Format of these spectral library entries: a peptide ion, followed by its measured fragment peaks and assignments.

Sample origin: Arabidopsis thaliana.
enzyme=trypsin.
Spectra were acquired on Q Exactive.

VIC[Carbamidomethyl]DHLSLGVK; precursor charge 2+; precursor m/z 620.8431
120.082; 4
129.103; 38 (y1-H2O)
130.087; 32 (y1-NH3)
133.044; 19 (immonium C(cam))
136.076; 8
141.066; 3
147.114; 43 (y1)
159.093; 11
175.120; 3
185.166; 100 (a2)
213.161; 24 (b2)
246.182; 10 (y2)
251.150; 4 (int. HL)
253.095; 2 (int. DH)
258.148; 3 (int. SLG)
276.066; 7 (int. C[Carbamidomethyl]D)
303.206; 13 (y3)
373.195; 2 (b3)
377.237; 4 (y7(2+))
413.125; 10 (int. C[Carbamidomethyl]DH)
416.288; 10 (y4)
429.744; 2
498.217; 3
503.322; 36 (y5)
505.763; 3 (y9-H2O(2+))
506.257; 9 (y9-NH3(2+))
514.766; 50 (y9(2+))
526.209; 16 (int. IC[Carbamidomethyl]DH)
527.206; 3
562.298; 2 (y10-H2O(2+))
562.805; 3 (y10-H2O(2+) M+1)
571.310; 30 (y10(2+))
595.234; 3
597.283; 7 (a5)
613.244; 11
616.406; 21 (y6)
623.315; 3
625.279; 10 (b5)
639.291; 3
680.332; 2
698.335; 3
704.383; 2
708.315; 9
710.364; 4
726.326; 9
738.367; 12 (b6)
739.380; 3
753.465; 31 (y7)
783.353; 16
807.395; 4
808.385; 8
825.396; 8 (b7)
854.414; 6
868.495; 31 (y8)
878.436; 3
882.424; 13
896.428; 3
902.691; 3
977.487; 3 (b9-H2O)
995.496; 23 (b9)
1010.511; 8 (y9-H2O)
1028.525; 75 (y9)
1141.609; 7 (y10)
1142.597; 4
Estimated probability: 99%

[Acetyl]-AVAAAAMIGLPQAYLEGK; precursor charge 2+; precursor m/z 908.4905
120.082; 15
129.103; 6 (y1-H2O)
130.087; 3 (y1-NH3)
136.076; 4 (immonium Y)
147.114; 4 (y1)
159.093; 2
169.099; 2
169.134; 3
175.120; 4
183.150; 2 (int. LP-CO)
186.125; 2 (y2-H2O)
197.130; 3
204.135; 9 (y2)
211.145; 3 (int. LP)
213.124; 17 (b2)
214.122; 3 (int. AAA)
226.120; 7 (int. PQ)
242.151; 2 (int. VAA)
268.167; 1 (int. GLP)
284.162; 41 (b3)
297.157; 9 (int. PQA)
315.166; 4 (y3-H2O)
333.180; 6 (y3)
355.199; 63 (b4)
426.237; 97 (b5)
432.224; 3
446.264; 11 (y4)
460.222; 9 (int. PQAY)
467.263; 3
497.274; 100 (b6)
545.309; 3
573.308; 6 (int. PQAYL)
609.326; 12 (y5)
616.347; 2
628.315; 21 (b7)
631.322; 2
680.365; 10 (y6)
687.383; 3
702.351; 8 (int. PQAYLE)
710.379; 2
715.416; 1
741.402; 7 (b8)
743.407; 6
759.372; 3
777.388; 3
798.422; 4 (b9)
815.430; 3
844.468; 2
870.441; 2
872.459; 4
874.463; 3
887.466; 3 (y8-H2O)
905.478; 51 (y8)
987.540; 1
1018.561; 11 (y9)
1075.584; 34 (y10)
1183.686; 1
1188.666; 13 (y11)
1190.659; 2
1319.715; 8 (y12)
1321.689; 2
1390.729; 6
1391.758; 4
1461.764; 4
Estimated probability: 99%

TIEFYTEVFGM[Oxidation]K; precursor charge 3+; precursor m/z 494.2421
120.082; 36 (immonium F)
129.103; 16 (y1-H2O)
130.051; 2
130.087; 6 (y1-NH3)
136.077; 44 (immonium Y)
147.114; 16 (y1)
171.150; 48
173.130; 9
175.120; 9
183.115; 2
187.145; 60 (a2)
193.098; 4
199.145; 15
199.181; 2
201.124; 6
203.104; 2
205.066; 2
205.098; 2
215.140; 21 (b2)
230.151; 7 (y2-CH4SO)
231.116; 4
235.109; 7
243.135; 6
247.109; 6
249.124; 13
260.197; 7
265.119; 3
268.167; 5
277.120; 9 (y2-NH3)
286.178; 2
287.173; 18 (y3-CH4SO)
288.137; 2
294.149; 7 (y2)
304.167; 2 (int. VFG)
326.172; 2 (b3-H2O)
344.183; 17 (b3)
351.172; 20 (y3)
391.204; 4
394.176; 7 (int. FYT-H2O)
401.290; 11
412.187; 2 (int. FYT)
434.243; 38 (y4-CH4SO)
491.254; 6 (b4)
498.241; 36 (y4)
505.211; 7
516.317; 2
517.320; 4
523.222; 5
533.312; 18 (y5-CH4SO)
587.355; 12
588.357; 19
597.310; 15 (y5)
606.260; 2
644.340; 5
662.349; 9
663.364; 2
700.437; 4
701.446; 11
726.354; 6 (y6)
763.403; 5 (y7-CH4SO)
787.475; 25
788.475; 100
827.398; 2 (y7)
887.551; 7
Estimated probability: 99%